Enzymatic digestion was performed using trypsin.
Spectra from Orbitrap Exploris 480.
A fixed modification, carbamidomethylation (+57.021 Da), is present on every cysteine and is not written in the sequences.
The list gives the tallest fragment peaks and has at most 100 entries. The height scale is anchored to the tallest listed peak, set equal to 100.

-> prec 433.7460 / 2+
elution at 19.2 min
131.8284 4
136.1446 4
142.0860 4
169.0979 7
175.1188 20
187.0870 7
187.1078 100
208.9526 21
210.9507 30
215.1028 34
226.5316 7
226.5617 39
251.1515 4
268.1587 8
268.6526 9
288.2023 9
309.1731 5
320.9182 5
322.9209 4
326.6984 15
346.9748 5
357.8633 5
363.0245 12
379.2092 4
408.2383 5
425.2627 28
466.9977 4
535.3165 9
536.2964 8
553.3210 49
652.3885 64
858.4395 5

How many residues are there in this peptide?
7 residues.

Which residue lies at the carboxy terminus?
R = arginine.

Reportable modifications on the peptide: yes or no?
No, nothing to report.

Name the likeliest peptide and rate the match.
DVVQHLR - firm

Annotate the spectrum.
187.11 → a2+
652.39 → y5+
553.32 → y4+
215.10 → b2+
425.26 → y3+
175.12 → y1+
326.70 → y5++
288.20 → y2+
268.65 → y4-NH3++
536.30 → y4-NH3+
408.24 → y3-NH3+
379.21 → QHL internal
251.15 → HL internal

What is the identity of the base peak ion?
You are looking at a2+ at m/z 187.1078, which corresponds to the first 2 residues (DV), charge 1+, minus CO.